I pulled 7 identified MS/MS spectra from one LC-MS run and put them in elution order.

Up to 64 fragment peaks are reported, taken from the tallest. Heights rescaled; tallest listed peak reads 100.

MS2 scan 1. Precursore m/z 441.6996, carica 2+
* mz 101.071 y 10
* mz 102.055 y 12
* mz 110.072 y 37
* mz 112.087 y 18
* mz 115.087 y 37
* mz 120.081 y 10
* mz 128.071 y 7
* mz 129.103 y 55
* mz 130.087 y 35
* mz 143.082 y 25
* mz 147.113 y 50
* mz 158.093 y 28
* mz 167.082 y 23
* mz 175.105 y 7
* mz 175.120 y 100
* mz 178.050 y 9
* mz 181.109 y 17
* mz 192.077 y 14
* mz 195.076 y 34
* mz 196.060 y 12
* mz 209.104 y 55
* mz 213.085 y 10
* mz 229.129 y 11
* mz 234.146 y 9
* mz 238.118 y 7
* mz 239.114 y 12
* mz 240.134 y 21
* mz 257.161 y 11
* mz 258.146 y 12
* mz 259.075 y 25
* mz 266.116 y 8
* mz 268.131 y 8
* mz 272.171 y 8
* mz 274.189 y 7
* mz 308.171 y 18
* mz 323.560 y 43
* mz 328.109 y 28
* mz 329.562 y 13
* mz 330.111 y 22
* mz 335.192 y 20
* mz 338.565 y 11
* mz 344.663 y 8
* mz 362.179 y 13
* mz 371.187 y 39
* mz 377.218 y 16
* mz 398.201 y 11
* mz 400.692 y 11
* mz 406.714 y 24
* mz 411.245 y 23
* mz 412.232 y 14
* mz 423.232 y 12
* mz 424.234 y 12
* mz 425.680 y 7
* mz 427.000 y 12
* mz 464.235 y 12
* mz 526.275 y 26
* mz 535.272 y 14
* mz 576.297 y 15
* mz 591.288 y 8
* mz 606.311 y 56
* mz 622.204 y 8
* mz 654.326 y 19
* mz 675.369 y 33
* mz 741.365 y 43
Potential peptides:
- EM(+15.99)AAETSK	confident
Interpreted peaks: y1 at 147.113 | y2 at 234.146 | y3 at 335.192 | y4 at 464.235 | y5 at 535.272 | y6 at 606.311 | y1-18 at 129.103 | y1-17 at 130.087 | b2-64 at 213.085 | b2-18 at 259.075 | b3-18 at 330.111 | a1 at 102.055

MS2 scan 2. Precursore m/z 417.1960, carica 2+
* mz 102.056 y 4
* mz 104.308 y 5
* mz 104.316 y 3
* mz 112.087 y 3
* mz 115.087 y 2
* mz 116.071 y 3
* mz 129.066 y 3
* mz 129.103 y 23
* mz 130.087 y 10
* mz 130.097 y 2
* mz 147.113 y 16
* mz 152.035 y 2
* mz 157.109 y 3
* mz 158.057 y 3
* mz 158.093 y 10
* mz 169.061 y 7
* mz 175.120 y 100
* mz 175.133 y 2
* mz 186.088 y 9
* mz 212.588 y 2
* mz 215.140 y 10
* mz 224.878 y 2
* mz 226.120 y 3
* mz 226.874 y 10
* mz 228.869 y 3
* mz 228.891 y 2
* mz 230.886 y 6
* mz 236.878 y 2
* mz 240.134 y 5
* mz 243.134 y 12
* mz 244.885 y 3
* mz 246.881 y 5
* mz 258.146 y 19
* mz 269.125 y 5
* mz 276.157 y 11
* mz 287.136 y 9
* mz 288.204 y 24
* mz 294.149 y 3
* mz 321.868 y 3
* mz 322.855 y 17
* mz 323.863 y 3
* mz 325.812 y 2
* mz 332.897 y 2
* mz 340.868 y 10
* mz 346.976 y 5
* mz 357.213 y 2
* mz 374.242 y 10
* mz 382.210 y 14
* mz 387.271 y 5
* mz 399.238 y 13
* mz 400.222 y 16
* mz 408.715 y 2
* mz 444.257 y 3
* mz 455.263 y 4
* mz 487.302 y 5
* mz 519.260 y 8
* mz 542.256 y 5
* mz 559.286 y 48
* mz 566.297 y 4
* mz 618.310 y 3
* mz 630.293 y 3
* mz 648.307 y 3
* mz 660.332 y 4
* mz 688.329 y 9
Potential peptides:
- GQEPQM(+15.99)K	probable
Interpreted peaks: y1 at 147.113 | y2 at 294.149 | y4 at 519.260 | y5 at 648.307 | b2 at 186.088 | y1-18 at 129.103 | y1-17 at 130.087 | y4-64 at 455.263 | y5-18 at 630.293 | b2-17 at 169.061 | a2 at 158.093 | a3 at 287.136 | imm. E at 102.056

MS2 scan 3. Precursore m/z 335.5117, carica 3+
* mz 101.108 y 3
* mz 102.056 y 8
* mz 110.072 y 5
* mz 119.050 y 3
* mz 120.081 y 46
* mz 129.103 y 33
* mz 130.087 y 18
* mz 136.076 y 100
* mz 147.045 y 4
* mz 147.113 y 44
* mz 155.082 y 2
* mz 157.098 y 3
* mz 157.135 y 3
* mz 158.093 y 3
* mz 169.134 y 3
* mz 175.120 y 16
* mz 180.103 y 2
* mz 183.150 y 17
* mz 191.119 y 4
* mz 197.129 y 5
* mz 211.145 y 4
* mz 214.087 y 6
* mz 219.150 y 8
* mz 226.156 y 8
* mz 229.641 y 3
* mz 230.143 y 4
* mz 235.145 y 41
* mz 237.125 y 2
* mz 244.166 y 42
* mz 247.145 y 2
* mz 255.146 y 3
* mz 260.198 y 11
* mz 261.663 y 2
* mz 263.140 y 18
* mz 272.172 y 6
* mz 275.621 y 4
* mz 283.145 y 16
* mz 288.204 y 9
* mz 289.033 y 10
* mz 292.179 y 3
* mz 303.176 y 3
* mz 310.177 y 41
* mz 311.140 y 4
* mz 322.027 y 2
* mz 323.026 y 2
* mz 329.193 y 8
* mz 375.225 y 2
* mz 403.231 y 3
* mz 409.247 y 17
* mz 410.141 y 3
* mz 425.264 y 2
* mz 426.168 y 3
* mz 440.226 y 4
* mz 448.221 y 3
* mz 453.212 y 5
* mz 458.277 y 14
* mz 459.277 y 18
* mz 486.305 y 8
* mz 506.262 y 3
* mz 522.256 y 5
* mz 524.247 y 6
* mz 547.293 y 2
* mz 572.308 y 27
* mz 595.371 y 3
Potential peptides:
- KFDGVEGPR	probable
Interpreted peaks: y1 at 175.120 | y2 at 272.172 | y3 at 329.193 | b4 at 448.221 | b5 at 547.293 | y1-17 at 158.093 | y2-17 at 255.146 | y4-18 at 440.226 | a1 at 101.108 | imm. E at 102.056 | imm. F at 120.081

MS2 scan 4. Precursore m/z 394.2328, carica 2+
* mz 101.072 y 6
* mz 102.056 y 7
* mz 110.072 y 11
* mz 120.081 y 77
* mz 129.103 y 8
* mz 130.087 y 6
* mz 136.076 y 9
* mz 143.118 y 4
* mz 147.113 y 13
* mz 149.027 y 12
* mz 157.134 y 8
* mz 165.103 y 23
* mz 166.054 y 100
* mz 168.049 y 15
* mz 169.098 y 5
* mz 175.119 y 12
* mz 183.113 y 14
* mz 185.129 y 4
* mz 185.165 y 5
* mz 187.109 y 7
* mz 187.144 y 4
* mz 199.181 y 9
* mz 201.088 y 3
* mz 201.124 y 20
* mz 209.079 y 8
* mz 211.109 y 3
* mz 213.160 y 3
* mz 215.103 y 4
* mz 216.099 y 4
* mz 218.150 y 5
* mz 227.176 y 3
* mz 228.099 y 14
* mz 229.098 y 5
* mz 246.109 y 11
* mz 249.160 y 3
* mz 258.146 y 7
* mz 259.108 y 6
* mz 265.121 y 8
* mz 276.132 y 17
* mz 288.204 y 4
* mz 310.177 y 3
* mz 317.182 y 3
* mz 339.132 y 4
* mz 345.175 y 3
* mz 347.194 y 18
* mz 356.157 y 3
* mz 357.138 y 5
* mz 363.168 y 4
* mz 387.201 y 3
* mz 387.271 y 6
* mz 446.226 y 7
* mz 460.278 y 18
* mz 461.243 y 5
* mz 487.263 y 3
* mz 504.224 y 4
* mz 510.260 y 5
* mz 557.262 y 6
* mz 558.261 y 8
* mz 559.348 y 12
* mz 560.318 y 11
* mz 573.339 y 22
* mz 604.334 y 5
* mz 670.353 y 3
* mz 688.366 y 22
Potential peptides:
- EVVLAEK	probable
Interpreted peaks: y1 at 147.113 | y3 at 347.194 | y4 at 460.278 | y5 at 559.348 | y1-18 at 129.103 | y1-17 at 130.087 | y2-18 at 258.146 | b2-18 at 211.109 | b3-18 at 310.177 | a1 at 102.056 | a2 at 201.124

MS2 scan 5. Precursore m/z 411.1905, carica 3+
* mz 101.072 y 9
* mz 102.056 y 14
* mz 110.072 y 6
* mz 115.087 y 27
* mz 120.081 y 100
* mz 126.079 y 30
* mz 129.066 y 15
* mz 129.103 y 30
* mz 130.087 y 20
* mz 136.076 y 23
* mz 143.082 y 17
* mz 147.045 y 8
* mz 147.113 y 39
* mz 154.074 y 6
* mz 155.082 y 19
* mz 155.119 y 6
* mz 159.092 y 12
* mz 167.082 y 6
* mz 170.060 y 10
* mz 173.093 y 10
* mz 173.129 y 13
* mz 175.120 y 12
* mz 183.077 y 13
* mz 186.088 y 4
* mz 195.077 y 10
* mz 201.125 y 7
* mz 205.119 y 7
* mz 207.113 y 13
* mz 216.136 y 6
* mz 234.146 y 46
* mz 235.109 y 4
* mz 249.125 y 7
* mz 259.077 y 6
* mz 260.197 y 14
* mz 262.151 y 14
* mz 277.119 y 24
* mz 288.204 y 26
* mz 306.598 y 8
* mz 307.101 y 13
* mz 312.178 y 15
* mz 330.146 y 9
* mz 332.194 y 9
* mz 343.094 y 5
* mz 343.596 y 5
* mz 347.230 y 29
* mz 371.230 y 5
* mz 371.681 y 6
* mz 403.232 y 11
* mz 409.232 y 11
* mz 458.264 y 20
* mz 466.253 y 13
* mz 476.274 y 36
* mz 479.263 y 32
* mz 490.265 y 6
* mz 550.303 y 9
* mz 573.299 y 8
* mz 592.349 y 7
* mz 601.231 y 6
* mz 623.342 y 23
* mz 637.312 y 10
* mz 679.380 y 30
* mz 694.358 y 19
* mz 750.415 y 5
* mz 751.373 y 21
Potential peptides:
- QM(+15.99)LDDFGPHR	probable
Interpreted peaks: y1 at 175.120 | y2 at 312.178 | y3 at 409.232 | y3^2+ at 205.119 | y4 at 466.253 | b2-17 at 259.077 | b5-18 at 601.231 | a1 at 101.072 | imm. H at 110.072 | imm. F at 120.081

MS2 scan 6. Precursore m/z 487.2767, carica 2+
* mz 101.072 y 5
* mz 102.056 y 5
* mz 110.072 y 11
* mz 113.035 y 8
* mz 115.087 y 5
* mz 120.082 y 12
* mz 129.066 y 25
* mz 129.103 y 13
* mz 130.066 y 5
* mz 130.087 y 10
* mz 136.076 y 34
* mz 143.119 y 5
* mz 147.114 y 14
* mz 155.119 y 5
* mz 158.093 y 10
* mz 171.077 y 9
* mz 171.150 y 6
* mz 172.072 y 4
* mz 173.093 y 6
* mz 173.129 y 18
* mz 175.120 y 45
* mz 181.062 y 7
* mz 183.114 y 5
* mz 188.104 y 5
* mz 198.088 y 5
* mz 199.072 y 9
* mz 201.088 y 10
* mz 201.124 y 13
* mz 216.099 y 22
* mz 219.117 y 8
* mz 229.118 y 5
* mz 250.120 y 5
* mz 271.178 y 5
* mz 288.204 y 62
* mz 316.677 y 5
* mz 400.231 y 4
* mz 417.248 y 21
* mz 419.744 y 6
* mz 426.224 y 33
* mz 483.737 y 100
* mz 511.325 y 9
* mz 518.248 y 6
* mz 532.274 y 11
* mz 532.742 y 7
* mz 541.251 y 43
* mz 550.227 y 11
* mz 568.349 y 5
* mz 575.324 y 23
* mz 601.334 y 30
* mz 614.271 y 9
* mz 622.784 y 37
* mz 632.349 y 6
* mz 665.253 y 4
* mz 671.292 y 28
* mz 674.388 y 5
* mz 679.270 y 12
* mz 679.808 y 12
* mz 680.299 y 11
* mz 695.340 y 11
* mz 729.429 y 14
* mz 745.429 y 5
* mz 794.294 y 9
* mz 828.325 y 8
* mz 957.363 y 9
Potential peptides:
- EAVVPIM(+15.99)AK	probable
Interpreted peaks: y1 at 147.114 | y5 at 575.324 | y6 at 674.388 | b2 at 201.088 | y1-18 at 129.103 | y1-17 at 130.087 | y2-17 at 201.124 | y5-64 at 511.325 | a1 at 102.056 | a2 at 173.093

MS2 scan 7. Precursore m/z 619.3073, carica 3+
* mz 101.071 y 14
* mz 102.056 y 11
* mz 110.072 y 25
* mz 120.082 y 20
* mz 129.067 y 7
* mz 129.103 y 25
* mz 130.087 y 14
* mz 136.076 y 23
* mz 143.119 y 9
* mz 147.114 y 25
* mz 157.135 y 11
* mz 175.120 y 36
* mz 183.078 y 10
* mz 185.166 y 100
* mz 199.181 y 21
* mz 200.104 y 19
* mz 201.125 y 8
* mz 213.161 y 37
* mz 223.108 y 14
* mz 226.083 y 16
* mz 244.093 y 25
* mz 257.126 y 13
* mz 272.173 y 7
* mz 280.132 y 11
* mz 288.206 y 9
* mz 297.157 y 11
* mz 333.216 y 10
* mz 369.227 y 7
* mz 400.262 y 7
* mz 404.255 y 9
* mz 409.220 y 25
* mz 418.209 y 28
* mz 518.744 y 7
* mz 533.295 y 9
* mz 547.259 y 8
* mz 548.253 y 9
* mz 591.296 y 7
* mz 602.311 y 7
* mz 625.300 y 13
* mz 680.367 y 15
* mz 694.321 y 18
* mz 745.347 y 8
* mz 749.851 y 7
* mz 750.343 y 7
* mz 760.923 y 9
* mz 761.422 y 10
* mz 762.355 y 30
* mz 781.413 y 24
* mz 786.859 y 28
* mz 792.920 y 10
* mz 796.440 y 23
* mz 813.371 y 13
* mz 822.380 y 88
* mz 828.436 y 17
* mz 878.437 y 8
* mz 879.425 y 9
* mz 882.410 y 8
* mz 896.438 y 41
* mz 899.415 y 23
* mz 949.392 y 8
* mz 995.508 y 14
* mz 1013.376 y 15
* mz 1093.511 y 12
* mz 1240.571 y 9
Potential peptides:
- VIAGQFFGHHHTDSFR	confident
Interpreted peaks: y1 at 175.120 | y3 at 409.220 | y5 at 625.300 | y6 at 762.355 | y7 at 899.415 | y8^2+ at 518.744 | y9 at 1093.511 | y9^2+ at 547.259 | y10 at 1240.571 | y11^2+ at 694.321 | y13^2+ at 786.859 | y14^2+ at 822.380 | b2 at 213.161 | y14-18^2+ at 813.371 | a2 at 185.166 | AG internal at 129.067 | AGQ internal at 257.126 | imm. Q at 101.071 | imm. H at 110.072 | imm. F at 120.082

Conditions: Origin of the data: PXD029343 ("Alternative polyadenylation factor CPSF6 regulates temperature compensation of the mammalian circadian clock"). Biological source: Homo sapiens. Conditions of this sample: strain: U-2 OS; material: cells. The digest was prepared with trypsin. Tandem mass spectra were obtained on Q Exactive HF by means of HCD fragmentation.